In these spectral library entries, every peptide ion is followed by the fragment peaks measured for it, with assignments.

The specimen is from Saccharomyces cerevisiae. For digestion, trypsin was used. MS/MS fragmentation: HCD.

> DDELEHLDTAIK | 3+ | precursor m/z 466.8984
'102.056','35' (imm E)
'110.072','67' (imm H)
'118.651','18'
'120.082','75'
'129.103','71' (y1-18)
'130.087','65' (y1-17)
'136.077','58'
'147.114','76' (y1)
'149.019','18'
'159.114','28'
'185.057','48'
'189.088','57'
'201.124','39'
'203.068','42' (a2)
'203.928','18'
'217.058','18'
'217.082','94'
'225.062','20'
'231.063','33' (b2)
'249.097','22'
'260.198','24' (y2)
'274.849','18'
'338.148','34'
'358.311','17'
'363.026','31'
'365.157','41'
'449.831','38'
'463.751','23' (y8^2)
'520.298','24' (y9^2)
'547.312','22' (y5)
'578.731','54'
'604.286','19'
'616.381','100'
'660.395','19' (y6)
'715.453','53'
'797.443','23' (y7)
'926.470','21'
Confidence: almost certain, 99%

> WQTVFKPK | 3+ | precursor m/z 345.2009
'101.072','5' (imm Q)
'101.108','4' (imm K)
'102.092','7'
'116.072','4'
'118.066','2'
'120.081','40' (imm F)
'123.118','3'
'128.107','2'
'129.103','70' (y1-18)
'129.115','3'
'130.066','8'
'130.086','12' (y1-17)
'132.082','38'
'133.086','55'
'136.076','2'
'140.071','5'
'141.066','3'
'142.066','2'
'147.113','21' (y1)
'157.098','2'
'159.077','4'
'159.092','50' (imm W)
'170.042','2'
'170.045','2'
'170.061','100'
'170.079','3'
'173.129','11'
'174.993','3'
'175.120','7'
'177.113','16'
'177.577','5'
'184.109','3'
'185.093','5'
'186.090','2'
'187.072','2'
'187.146','2'
'191.120','2'
'192.996','2'
'193.140','2'
'194.094','2'
'195.125','2'
'199.595','3'
'201.125','4'
'208.111','2'
'211.006','2'
'212.104','7'
'213.088','2'
'219.154','2'
'221.140','2'
'226.156','21' (y2-18)
'226.620','5'
'227.140','4' (y2-17)
'230.115','2'
'235.625','5'
'239.089','3'
'239.151','3'
'242.002','2'
'244.140','2'
'244.167','79' (y2)
'244.199','3'
'258.180','2'
'260.169','3' (y4^2)
'266.151','3'
'275.209','2'
'276.171','10'
'283.178','2'
'293.161','2'
'294.146','2'
'298.121','6' (b2-17)
'307.210','2'
'310.121','5'
'311.171','3'
'315.146','3' (b2)
'326.970','6'
'327.202','25'
'336.135','2'
'338.116','6'
'339.524','2' (prec-17^3)
'342.197','2'
'354.253','4' (y3-18)
'362.028','2'
'364.128','3'
'372.264','13' (y3)
'381.159','3'
'382.144','3'
'399.171','3' (b3-17)
'406.248','3'
'406.743','2'
'415.251','10' (y7-18^2)
'415.747','6' (y7-17^2)
'416.190','3' (b3)
'501.373','3'
'519.330','26' (y4)
'574.374','2'
'586.349','3'
'587.379','2'
'588.382','5'
'618.401','9' (y5)
'619.396','2'
'719.445','4' (y6)
Confidence: almost certain, 99%

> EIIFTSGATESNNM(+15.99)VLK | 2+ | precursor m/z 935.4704
'120.081','29' (imm F)
'120.091','3'
'129.103','7' (y1-18)
'130.087','5' (y1-17)
'147.113','12' (y1)
'171.077','4'
'176.108','3'
'197.130','7'
'215.140','67' (a2)
'221.130','7' (int. FT-28)
'225.124','14' (b2-18)
'227.177','5' (int. II)
'231.115','6' (int. FT-18)
'233.166','15' (int. IF-28)
'243.135','100' (b2)
'243.167','4' (y2-17)
'249.124','11' (int. FT)
'250.572','3'
'260.198','10' (y2)
'261.161','13' (int. IF)
'310.214','6'
'317.149','6' (int. TSGA)
'318.146','3'
'338.210','17' (b3-18)
'344.197','9' (int. IFT-18)
'356.219','39' (b3)
'357.250','10'
'359.268','5' (y3)
'360.158','2'
'362.210','7' (int. IFT)
'363.080','3'
'390.204','4'
'413.205','3'
'428.188','3'
'431.226','3'
'442.305','5' (y4-64)
'457.275','3'
'473.244','3'
'475.299','3'
'485.279','3' (b4-18)
'491.254','3'
'503.291','7' (b4)
'506.298','3' (y4)
'507.274','2'
'526.282','4'
'559.287','3'
'586.324','9' (b5-18)
'587.337','3'
'604.336','6' (b5)
'620.349','8' (y5)
'637.335','3'
'675.325','4' (y13-18^2)
'677.286','3'
'712.366','3'
'730.373','2' (b7-18)
'734.392','6' (y6)
'748.850','4' (y14-18^2)
'757.422','13' (y7-64)
'821.430','21' (y7)
'886.466','8' (y8-64)
'933.449','3' (y8-17)
'950.466','16' (y8)
'969.510','3'
'987.517','15' (y9-64)
'996.507','3'
'997.538','3'
'1051.515','28' (y9)
'1058.549','5' (y10-64)
'1059.571','7'
'1115.575','19' (y11-64)
'1122.540','14' (y10)
'1123.565','6'
'1161.555','3' (y11-18)
'1162.568','5'
'1179.568','30' (y11)
'1184.604','3'
'1202.608','29' (y12-64)
'1204.579','3'
'1248.597','7' (y12-18)
'1249.604','7' (y12-18 iso1)
'1250.592','4' (b12)
'1266.597','35' (y12)
'1286.635','5'
'1303.657','23' (y13-64)
'1367.652','32' (y13)
'1433.722','4'
'1450.729','19' (y14-64)
'1497.673','3'
'1514.722','16' (y14)
Confidence: almost certain, 99%